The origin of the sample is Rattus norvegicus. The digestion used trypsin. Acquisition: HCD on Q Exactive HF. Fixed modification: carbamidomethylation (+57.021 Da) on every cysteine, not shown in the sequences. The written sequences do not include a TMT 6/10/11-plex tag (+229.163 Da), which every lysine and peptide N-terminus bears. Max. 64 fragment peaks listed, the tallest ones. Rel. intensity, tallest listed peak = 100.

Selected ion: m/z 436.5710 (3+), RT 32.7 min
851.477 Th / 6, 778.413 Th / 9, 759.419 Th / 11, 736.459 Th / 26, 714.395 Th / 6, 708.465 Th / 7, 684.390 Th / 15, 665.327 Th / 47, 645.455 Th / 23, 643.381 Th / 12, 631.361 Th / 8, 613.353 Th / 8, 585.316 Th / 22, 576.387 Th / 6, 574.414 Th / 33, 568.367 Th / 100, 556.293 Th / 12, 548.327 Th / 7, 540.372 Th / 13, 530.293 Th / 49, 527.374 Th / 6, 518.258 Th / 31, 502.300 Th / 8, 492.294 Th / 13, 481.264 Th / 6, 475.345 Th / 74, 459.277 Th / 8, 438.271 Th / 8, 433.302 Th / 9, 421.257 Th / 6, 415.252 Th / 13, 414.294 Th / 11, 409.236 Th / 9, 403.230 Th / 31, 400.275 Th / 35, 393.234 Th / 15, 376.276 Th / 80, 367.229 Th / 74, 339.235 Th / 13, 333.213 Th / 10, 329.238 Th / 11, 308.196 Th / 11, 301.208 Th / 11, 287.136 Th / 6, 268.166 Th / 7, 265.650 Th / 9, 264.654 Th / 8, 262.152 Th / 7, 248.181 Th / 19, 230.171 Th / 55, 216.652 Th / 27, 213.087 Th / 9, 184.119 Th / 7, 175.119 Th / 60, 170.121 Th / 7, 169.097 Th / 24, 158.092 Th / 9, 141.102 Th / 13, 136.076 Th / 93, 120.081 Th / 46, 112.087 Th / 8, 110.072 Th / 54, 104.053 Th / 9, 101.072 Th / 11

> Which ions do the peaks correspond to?
y1 (175.119), y3 (403.230), y4 (518.258), y5 (665.327), y6 (778.413), b1 (367.229), b1 2+ (184.119), b2 (530.293), b2 2+ (265.650), b3 (643.381), y1-NH3 (158.092), y2-NH3 (287.136), a1 (339.235), a2 (502.300), imm. H (110.072), imm. R-NH3 (112.087), imm. F (120.081), imm. Y (136.076), cleaved tag (230.171)

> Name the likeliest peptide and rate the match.
HYLFDVQ(deam)R [99%]

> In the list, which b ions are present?
b1, b2 and b3.

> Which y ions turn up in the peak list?
y1, y3, y4, y5 and y6.